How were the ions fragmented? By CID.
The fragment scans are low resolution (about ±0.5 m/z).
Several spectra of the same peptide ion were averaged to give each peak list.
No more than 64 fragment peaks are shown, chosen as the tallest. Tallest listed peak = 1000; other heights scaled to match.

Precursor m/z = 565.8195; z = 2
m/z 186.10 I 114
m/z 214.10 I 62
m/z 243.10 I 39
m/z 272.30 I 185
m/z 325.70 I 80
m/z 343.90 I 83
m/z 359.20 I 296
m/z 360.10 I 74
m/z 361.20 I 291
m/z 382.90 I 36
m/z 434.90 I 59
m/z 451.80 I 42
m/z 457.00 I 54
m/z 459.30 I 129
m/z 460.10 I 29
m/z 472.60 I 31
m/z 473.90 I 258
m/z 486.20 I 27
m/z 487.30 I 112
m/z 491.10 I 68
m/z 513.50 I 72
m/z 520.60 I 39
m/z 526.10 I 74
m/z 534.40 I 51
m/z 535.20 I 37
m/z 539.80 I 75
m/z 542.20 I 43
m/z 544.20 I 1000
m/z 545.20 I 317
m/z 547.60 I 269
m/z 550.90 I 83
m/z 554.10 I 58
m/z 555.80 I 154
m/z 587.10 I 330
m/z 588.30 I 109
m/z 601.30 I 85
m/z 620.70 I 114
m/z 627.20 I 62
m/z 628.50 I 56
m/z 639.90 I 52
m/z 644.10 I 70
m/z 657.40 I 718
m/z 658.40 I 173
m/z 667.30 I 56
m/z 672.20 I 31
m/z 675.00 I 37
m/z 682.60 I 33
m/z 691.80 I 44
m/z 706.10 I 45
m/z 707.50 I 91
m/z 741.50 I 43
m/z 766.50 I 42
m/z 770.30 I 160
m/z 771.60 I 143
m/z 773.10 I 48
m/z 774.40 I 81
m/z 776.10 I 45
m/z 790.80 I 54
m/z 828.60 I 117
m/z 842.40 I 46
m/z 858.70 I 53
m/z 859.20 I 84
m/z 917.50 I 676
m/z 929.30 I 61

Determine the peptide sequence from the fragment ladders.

In neutral form, the 2+ precursor at m/z 565.8195 has a mass of 1129.624 Da.

y-ion ladder, read starting at the C-terminus, from H2O plus a proton (19.018):
y2 272.30: +253.28 = a mass that would fit P + R
y3 359.20: +86.90 = S
y4 487.30: +128.10 = K/Q
y5 544.20: +56.90 = G
y6 657.40: +113.20 = L/I
y7 770.30: +112.90 = L/I
y8 917.50: +147.20 = F
MH+ - last y ion: 213.13 = a mass that would fit G + R, or N + V

b series, read from the N-terminus, beginning at a proton (1.007):
b2 214.10: +213.09 = a mass that would fit G + R, or N + V
b3 361.20: +147.10 = F
b5 587.10: +225.90 = a mass that would fit E + P, or L/I + L/I
b(n) 859.20: +272.10 = an unresolved gap
Delta (MH+ - H2O - last b): 253.42 = a mass that would fit P + R

From these steps alone: [213.09 Da]FLLG(K/Q)S[253.28 Da]. Leu and Ile weigh the same, so both are written L.

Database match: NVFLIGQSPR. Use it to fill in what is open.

Gap 213.09 -> NV (213.111)
Gap 253.28 -> PR (253.154)
Calculated mass 1129.624 Da; observed 1129.624 Da.

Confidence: 99%
Peak identities: a2 186.10, b2 214.10, y2 272.30, y3 359.20, y3 isotope 360.10, b3 361.20, y8++ 459.30, y4 487.30, y5 544.20, y5 isotope 545.20, b5 587.10, y6 657.40, y6 isotope 658.40, y7 770.30, b8-NH3 842.40, b8 859.20, y8 917.50